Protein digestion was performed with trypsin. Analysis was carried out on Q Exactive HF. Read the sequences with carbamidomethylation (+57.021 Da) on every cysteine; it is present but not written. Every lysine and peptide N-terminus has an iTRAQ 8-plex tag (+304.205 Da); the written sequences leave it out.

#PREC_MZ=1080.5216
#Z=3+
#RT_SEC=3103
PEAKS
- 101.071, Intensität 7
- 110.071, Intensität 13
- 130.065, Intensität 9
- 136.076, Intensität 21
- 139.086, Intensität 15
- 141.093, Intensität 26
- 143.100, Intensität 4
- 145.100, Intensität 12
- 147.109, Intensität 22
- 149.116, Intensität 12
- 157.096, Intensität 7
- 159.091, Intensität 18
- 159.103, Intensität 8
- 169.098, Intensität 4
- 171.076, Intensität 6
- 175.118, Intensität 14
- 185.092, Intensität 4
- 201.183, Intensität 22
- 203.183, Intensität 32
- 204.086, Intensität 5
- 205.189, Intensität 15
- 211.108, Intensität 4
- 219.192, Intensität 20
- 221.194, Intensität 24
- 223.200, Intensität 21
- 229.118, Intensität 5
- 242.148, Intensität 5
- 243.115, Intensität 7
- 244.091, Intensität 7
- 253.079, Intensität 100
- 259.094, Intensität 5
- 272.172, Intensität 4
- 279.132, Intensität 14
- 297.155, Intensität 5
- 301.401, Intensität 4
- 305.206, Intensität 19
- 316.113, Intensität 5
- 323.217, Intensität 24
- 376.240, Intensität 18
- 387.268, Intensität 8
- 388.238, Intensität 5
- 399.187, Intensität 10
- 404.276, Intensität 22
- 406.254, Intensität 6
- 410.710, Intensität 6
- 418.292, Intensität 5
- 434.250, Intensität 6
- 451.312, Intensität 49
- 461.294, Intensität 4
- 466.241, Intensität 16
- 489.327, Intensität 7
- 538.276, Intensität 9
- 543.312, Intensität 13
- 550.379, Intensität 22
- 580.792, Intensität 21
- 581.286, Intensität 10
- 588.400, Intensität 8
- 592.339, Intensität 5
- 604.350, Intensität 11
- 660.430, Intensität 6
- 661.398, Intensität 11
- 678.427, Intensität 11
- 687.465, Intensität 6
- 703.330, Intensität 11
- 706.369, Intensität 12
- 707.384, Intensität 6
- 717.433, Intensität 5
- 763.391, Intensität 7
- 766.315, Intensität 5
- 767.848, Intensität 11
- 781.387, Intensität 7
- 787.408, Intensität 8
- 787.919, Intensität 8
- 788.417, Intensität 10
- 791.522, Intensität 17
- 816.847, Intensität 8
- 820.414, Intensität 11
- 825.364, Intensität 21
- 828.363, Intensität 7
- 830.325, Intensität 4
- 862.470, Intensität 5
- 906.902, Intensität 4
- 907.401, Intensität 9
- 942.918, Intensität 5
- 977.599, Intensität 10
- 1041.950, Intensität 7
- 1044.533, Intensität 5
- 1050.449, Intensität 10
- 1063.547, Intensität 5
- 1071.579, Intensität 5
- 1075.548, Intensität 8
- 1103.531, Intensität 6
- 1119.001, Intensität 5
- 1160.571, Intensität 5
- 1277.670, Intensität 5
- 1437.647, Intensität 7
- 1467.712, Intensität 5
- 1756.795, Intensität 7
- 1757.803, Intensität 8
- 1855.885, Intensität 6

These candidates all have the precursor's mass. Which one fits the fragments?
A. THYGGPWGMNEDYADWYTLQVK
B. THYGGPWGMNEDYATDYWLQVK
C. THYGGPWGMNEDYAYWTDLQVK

Candidate B. Matching the b and y ions to the spectrum gives 15 for A, 17 for B and 15 for C.

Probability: 99%
Annotation: 451.312 y1, 550.379 y2, 678.427 y3, 791.522 y4, 977.599 y5, 406.254 b1, 543.312 b2, 706.369 b3, 763.391 b4, 820.414 b5, 410.710 b5++, 1103.531 b7, 1160.571 b8, 580.792 b8++, 703.330 b10++, 767.848 b11++, 825.364 b12++, 906.902 b13++, 1050.449 b16++, 660.430 y3-H2O, 787.408 y10-NH3++, 816.847 b12-NH3++, 1041.950 b16-NH3++, 1075.548 a7, 101.071 Imm-Q, 110.071 Imm-H, 136.076 Imm-Y, 159.091 Imm-W, 907.401 b13++ M+1